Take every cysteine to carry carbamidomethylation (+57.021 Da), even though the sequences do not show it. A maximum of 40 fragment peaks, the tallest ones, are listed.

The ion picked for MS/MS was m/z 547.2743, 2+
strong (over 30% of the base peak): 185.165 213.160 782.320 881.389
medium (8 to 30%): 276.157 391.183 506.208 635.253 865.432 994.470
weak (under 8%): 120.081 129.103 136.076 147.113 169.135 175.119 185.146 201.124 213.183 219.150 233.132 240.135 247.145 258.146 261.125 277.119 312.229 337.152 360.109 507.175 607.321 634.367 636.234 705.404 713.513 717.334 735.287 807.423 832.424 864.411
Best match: VLVFEDDEK - very strong, 99%
Chemical formula: C49H76N10O18 | Monoisotopic mass: 1092.5339 Da | Precursor error: +0.1 ppm | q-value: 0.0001 | Neutral mass: 1092.534 Da | Order taken from the database: none
Assigned peaks:
- 120.081: F immonium
- 129.103: y1-H2O
- 147.113: y1
- 185.165: a2
- 213.160: b2
- 219.150: internal VF-CO
- 247.145: internal VF
- 258.146: y2-H2O
- 276.157: y2
- 277.119: internal FE
- 312.229: b3
- 391.183: y3
- 506.208: y4
- 507.175: internal FEDD
- 635.253: y5
- 782.320: y6
- 881.389: y7
- 994.470: y8

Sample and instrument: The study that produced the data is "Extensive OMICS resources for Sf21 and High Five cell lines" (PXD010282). Organisms in this study: Spodoptera frugiperda and Trichoplusia ni. Conditions of this sample: strain: High Five; material: cells; extract: tryptic peptides, high pH reversed-phase prefractionated; method: MaxQuant Andromeda peak list, HCD FTMS. For digestion, trypsin was used. Charge deconvolution was applied to those fragments whose charge was readable.